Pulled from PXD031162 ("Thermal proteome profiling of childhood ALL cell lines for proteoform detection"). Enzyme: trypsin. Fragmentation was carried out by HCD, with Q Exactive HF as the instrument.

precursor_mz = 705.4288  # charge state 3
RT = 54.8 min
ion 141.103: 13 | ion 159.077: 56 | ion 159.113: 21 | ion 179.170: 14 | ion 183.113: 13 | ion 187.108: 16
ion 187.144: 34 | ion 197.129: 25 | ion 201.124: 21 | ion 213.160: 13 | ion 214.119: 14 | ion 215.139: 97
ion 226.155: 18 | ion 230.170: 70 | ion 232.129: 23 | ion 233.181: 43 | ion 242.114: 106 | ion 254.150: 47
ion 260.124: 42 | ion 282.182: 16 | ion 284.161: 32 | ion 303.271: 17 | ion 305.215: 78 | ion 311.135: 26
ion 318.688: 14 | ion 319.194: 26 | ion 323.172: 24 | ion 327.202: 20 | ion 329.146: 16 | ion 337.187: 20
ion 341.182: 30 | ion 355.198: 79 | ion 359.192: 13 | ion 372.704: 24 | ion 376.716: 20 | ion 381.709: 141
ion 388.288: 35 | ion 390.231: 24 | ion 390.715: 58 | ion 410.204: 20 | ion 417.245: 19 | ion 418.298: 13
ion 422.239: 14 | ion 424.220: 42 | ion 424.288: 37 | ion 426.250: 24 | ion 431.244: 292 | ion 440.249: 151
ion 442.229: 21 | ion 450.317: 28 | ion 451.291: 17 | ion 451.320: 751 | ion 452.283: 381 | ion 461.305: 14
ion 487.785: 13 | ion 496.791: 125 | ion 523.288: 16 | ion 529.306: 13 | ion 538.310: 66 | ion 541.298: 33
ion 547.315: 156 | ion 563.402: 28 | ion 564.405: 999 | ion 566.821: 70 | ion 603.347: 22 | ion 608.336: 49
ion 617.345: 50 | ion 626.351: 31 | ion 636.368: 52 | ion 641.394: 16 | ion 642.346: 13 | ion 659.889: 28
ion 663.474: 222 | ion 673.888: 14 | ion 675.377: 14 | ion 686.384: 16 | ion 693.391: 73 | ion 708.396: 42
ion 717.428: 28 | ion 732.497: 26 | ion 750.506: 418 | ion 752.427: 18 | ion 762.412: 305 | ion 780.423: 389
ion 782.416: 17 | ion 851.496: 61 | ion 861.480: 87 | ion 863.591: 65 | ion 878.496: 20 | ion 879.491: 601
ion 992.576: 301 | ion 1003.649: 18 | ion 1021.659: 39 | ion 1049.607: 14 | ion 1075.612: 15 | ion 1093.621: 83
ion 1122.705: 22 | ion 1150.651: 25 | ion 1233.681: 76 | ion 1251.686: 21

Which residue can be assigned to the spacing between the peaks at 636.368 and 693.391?
A difference of 57.023 is observed; it matches glycine (G), residue mass 57.021.

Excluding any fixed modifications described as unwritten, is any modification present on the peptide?
Yes, the peptide has a TMTpro tag on the N-terminus and a TMTpro tag on K15.

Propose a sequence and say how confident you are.
- [+304.2071]-FPSGSVLTGTLSVLK[+304.2071] | 0.99

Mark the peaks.
| m/z | ion |
|---|---|
| 451.320 | y1 +K[+304.2071] |
| 564.405 | y2 +L |
| 663.474 | y3 +V |
| 750.506 | y4 +S |
| 863.591 | y5 +L |
| 1021.659 | y7 +GT |
| 1122.705 | y8 +T |
| 452.283 | b1 +[+304.2071]-F |
| 636.368 | b3 +PS |
| 693.391 | b4 +G |
| 780.423 | b5 +S |
| 879.491 | b6 +V |
| 992.576 | b7 +L |
| 1093.621 | b8 +T |
| 1150.651 | b9 +G |
| 1251.686 | b10 +T |
| 732.497 | y4-H2O |
| 1003.649 | y7-H2O |
| 675.377 | b4-H2O |
| 762.412 | b5-H2O |
| 861.480 | b6-H2O |
| 1075.612 | b8-H2O |
| 1233.681 | b10-H2O |
| 424.288 | a1 |
| 752.427 | a5 |
| 851.496 | a6 |
| 159.077 | internal TG |
| 159.113 | internal SV-CO |
| 183.113 | internal LS-H2O |
| 187.108 | internal SV |
| 187.144 | internal LT-CO |
| 197.129 | internal LT-H2O |
| 201.124 | internal LS |
| 213.160 | internal VL |
| 215.139 | internal LT |
| 242.114 | internal PSG |
| 260.124 | internal TGT |
| 329.146 | internal PSGS |
| 359.192 | internal GTLS |
| 541.298 | internal PSGSVL |
| 305.215 | tag ion |

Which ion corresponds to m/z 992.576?
Peak m/z 992.576 -> b7: the first 7 residues (FPSGSVL), charge 1+.

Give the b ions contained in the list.
b1, b3, b4, b5, b6, b7, b8, b9 and b10.

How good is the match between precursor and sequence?
The calculated m/z equals 705.4287; accordingly, the error equals +0.1 ppm.